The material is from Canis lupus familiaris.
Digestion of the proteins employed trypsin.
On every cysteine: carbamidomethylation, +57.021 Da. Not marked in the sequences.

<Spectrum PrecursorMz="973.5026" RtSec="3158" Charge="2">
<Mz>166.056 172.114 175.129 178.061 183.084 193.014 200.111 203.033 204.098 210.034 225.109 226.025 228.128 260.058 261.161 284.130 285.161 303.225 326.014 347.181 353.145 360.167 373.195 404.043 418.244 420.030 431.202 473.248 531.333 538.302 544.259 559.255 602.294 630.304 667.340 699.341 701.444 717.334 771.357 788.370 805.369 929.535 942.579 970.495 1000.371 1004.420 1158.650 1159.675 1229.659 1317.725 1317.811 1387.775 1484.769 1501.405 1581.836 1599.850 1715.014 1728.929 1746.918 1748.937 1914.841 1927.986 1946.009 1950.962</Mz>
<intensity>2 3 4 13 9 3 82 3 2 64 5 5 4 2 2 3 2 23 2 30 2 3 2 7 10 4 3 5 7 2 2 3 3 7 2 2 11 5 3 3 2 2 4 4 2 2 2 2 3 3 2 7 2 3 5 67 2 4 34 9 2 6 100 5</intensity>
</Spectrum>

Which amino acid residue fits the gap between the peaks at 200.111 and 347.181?
They sit 147.070 apart, and that matches phenylalanine (F) (residue mass 147.068).

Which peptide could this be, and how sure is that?
AQFPDASATDLQGLIDKR (0.90)

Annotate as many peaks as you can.
a(2) 172.114, b(2)-NH3 183.084, b(2) 200.111, internal PDA 284.130, y(2) 303.225, b(3) 347.181, internal QFP 373.195, y(3) 418.244, internal FPDA 431.202, y(4) 531.333, b(5) 559.255, a(6) 602.294, b(6) 630.304, b(7)-H2O 699.341, y(6) 701.444, b(7) 717.334, b(8)-NH3 771.357, b(8) 788.370, y(8) 942.579, b(10) 1004.420, y(10) 1158.650, y(11) 1229.659, y(13) 1387.775, y(14)-H2O 1484.769, y(15)-H2O 1581.836, y(15) 1599.850, y(16)-H2O 1728.929, y(16) 1746.918, precursor 1946.009

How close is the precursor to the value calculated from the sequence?
The calculated m/z comes out at 973.5025, for an error of +0.1 ppm.

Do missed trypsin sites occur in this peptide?
Yes: after K17 (1 in all).

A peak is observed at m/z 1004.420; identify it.
m/z 1004.420 represents b(10), namely the first 10 residues (AQFPDASATD), charge 1+.